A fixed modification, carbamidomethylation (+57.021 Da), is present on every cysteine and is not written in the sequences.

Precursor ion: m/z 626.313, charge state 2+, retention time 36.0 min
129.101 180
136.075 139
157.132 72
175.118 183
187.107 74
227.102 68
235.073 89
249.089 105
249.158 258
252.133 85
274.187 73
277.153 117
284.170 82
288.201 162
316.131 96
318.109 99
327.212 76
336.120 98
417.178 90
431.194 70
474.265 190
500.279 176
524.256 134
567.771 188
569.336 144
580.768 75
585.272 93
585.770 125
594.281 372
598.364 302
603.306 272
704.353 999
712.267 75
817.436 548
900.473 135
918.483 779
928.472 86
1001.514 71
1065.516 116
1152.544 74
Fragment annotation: y1 at 175.118, y2 at 288.201, y4 at 474.265, y5 at 603.306, y6 at 704.353, y7 at 817.436, y8 at 918.483, y9 at 1065.516, y10 at 1152.544, b2 at 187.107, y8-H2O at 900.473, y9-CH4SO at 1001.514, y9-H2O^2 at 524.256, y10-H2O^2 at 567.771, b3-H2O at 316.131, b4-H2O at 417.178, internal-SM[Oxidation] at 235.073, internal-M[Oxidation]T at 249.089, internal-SM[Oxidation]T-H2O at 318.109, internal-SM[Oxidation]T at 336.120
Best match: VSM[Oxidation]TLTEGEIR 99%
PTMs: oxidation on M3 | Molecular formula: C51H90N14O20S | Explained intensity: 63% | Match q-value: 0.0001 | Measured neutral mass: 1250.611 Da | Residues the ladder does not order: G8-E9

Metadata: The proteins had been digested by trypsin. Acquisition details: instrument Orbitrap Fusion Lumos, fragmentation HCD.